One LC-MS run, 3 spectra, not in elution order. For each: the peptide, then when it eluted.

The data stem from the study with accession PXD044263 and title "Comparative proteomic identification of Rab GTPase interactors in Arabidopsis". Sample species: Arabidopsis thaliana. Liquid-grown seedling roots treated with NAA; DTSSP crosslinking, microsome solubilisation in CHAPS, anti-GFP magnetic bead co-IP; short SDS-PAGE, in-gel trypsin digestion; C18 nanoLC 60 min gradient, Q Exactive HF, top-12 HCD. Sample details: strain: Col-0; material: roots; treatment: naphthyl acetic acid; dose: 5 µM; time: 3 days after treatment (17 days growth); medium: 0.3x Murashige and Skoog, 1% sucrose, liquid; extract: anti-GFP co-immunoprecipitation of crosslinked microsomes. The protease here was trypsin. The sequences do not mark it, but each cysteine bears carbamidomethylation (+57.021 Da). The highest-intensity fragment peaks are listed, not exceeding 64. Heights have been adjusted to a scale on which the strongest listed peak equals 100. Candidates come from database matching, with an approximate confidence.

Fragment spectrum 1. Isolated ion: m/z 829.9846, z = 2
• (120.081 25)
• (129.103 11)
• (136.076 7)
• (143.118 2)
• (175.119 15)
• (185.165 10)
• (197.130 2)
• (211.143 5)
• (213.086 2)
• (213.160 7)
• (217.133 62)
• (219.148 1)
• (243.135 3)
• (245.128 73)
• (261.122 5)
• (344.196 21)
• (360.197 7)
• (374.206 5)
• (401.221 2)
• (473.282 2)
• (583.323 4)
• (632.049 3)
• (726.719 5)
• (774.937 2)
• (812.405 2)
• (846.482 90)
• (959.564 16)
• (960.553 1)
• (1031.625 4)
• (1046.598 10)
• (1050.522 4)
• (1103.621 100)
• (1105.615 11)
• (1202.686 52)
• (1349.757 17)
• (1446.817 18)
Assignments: 175.12 is y1 +R; 360.20 is y3 +AN; 473.28 is y4 +I; 846.48 is y7 +PYL; 959.56 is y8 +L; 1046.60 is y9 +S; 1103.62 is y10 +G; 1202.69 is y11 +V; 1349.76 is y12 +F; 1446.82 is y13 +P; 213.16 is b2 +VL; 185.17 is a2; 211.14 is int. LP; 217.13 is int. PF-CO; 245.13 is int. PF; 261.12 is int. PY; 344.20 is int. PFV; 374.21 is int. LPY; 120.08 is immonium F; 136.08 is immonium Y
Matches:
#1 VLPFVGSLPYLIANR, 0.99
RT (min): 94.4

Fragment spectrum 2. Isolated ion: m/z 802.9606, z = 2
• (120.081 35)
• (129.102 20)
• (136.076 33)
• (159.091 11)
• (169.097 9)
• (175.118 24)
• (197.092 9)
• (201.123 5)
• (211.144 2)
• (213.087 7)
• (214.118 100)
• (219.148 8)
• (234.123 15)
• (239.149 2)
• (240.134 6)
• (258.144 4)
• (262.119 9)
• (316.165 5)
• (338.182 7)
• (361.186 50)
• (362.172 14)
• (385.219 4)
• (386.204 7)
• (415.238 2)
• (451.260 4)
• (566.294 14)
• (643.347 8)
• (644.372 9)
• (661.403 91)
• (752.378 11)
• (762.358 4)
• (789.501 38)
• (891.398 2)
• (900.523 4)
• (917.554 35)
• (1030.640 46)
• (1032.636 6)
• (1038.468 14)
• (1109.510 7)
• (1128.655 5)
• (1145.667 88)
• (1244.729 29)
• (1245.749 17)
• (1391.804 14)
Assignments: 175.12 is y1 +R; 338.18 is y2 +Y; 661.40 is y5 +PLL; 789.50 is y6 +K; 917.55 is y7 +Q; 1030.64 is y8 +L; 1145.67 is y9 +D; 1244.73 is y10 +V; 1391.80 is y11 +F; 214.12 is b2 +VN; 361.19 is b3 +F; 644.37 is y5-NH3; 900.52 is y7-NH3; 197.09 is b2-NH3; 211.14 is int. PL; 234.12 is int. NF-CO; 262.12 is int. NF; 362.17 is int. FVD; 120.08 is immonium F; 136.08 is immonium Y
Matches:
#1 VNFVDLQKPLLYR, 0.99
RT (min): 66.8

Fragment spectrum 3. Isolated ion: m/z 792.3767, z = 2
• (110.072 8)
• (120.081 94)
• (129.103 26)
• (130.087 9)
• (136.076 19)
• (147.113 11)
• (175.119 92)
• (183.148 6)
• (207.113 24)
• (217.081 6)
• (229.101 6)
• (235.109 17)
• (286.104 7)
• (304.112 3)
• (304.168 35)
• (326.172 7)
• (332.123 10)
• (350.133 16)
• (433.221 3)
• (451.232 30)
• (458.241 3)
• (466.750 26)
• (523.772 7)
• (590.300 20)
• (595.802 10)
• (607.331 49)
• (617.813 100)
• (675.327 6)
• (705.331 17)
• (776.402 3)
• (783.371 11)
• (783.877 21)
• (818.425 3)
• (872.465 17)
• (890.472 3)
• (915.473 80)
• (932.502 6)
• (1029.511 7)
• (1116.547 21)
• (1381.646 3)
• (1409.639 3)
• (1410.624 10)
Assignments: 175.12 is y1 +R; 451.23 is y3 +FE; 607.33 is y4 +R; 932.50 is y7 +PID; 466.75 is y7++; 523.77 is y8++ +N; 617.81 is y10++ +TS; 675.33 is y11++ +D; 235.11 is b2 +FS; 350.13 is b3 +D; 1409.64 is b12; 705.33 is b12++; 433.22 is y3-H2O; 590.30 is y4-NH3; 818.43 is y6-NH3; 915.47 is y7-NH3; 458.24 is y7-NH3++; 1029.51 is y8-NH3; 1116.55 is y9-NH3; 332.12 is b3-H2O; 207.11 is a2; 1381.65 is a12; 783.37 is parent-H2O++; 783.88 is parent-NH3++; 217.08 is int. DT; 286.10 is int. SDT-H2O; 304.11 is int. SDT; 326.17 is int. PID; 120.08 is immonium F
Matches:
#1 FSDTSNPIDRFER, 0.99
RT (min): 50.0